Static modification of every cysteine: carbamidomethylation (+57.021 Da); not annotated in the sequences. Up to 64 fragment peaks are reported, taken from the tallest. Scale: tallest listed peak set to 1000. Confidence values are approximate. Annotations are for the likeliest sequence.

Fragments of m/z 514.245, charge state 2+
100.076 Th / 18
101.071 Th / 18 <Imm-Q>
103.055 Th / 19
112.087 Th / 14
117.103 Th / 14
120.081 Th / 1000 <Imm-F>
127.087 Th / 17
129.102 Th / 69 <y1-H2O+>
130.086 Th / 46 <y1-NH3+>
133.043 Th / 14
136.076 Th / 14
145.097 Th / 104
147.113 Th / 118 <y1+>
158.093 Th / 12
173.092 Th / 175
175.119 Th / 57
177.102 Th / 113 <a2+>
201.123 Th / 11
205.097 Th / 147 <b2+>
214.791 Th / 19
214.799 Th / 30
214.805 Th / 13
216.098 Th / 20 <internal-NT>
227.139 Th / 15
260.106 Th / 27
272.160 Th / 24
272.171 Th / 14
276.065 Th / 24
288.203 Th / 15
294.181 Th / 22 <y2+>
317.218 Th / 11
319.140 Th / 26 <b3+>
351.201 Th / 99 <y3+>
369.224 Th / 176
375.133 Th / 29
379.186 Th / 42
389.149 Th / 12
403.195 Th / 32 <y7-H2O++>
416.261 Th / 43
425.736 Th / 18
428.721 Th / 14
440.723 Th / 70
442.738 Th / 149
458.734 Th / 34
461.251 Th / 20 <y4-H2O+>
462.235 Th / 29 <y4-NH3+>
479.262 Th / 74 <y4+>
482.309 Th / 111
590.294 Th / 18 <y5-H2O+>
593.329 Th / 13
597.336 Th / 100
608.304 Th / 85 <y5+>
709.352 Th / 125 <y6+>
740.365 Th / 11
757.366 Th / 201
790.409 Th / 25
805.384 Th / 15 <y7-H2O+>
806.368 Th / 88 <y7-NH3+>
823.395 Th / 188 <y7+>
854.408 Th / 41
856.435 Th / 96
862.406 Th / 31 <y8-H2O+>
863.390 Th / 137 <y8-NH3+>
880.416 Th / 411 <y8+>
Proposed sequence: FGNTEQGFK (firm)
Elemental formula: C46H66N12O15
Monoisotopic mass: 1026.4771 Da
Cleavages seen: 8 of 8
Protein's organism: Homo sapiens

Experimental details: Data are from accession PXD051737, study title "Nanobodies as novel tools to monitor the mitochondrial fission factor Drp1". Origin (species): Homo sapiens. Conditions of this sample: strain: HEK293; material: cell lysate pull-down (bound fraction); extract: nanotrap immunoprecipitation. Proteins were proteolysed with trypsin. Recorded on Q Exactive HF. Note that fragments of known charge are reported as if singly charged.